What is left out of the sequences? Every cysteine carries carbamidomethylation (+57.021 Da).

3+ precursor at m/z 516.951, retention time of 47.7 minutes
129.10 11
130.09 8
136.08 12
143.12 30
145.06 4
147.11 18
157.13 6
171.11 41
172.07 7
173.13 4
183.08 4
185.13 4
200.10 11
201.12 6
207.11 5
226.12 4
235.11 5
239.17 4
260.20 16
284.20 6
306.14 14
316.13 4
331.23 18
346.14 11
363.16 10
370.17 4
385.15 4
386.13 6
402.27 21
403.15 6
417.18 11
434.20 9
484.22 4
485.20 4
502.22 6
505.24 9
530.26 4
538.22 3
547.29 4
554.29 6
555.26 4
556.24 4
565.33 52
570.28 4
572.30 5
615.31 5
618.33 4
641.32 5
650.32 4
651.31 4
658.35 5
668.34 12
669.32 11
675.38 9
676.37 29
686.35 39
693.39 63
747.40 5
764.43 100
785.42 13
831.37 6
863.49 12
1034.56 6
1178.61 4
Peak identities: y1 = 147.11, y2 = 260.20, y3 = 331.23, y4 = 402.27, y5 = 565.33, y6 = 693.39, y7 = 764.43, y8 = 863.49, y10 = 1034.56, y12 = 1178.61, b2 = 171.11, b3 = 284.20, b7 = 572.30, b8 = 686.35, b9 = 785.42, y1-H2O = 129.10, y1-NH3 = 130.09, y6-NH3 = 676.37, y7-NH3 = 747.40, b7-H2O = 554.29, b8-H2O = 668.34, b8-NH3 = 669.32, a2 = 143.12, a8 = 658.35, int SG = 145.06, int AL-CO = 157.13, int GN = 172.07, int LS-CO = 173.13, int AL = 185.13, int AQ = 200.10, int LS = 201.12, int YA-CO = 207.11, int YA = 235.11, int YAA = 306.14, int GSGN = 316.13, int AQY = 363.16, int AQYA = 434.20, imm Y = 136.08
Top hit: VALSGSGNVAQYAALK - 99%
Mods: none; Elemental formula: C68H113N19O22; Theoretical neutral mass: 1547.8308 Da; Share of listed intensity explained: 82%; Bonds covered: 13 of 15; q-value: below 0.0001; Species: Sordaria macrospora; Order not fixed by the main ion series: V1-A2, G5-S6

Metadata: The sample analysed here came from Sordaria macrospora. Sample conditions: strain: R19027 (wild type); genotype: wild type; genome: PRJNA391581; material: mycelium; time: 7 days; medium: BMM liquid medium; method: trypsin digestion, pH 8. Cleaved with trypsin.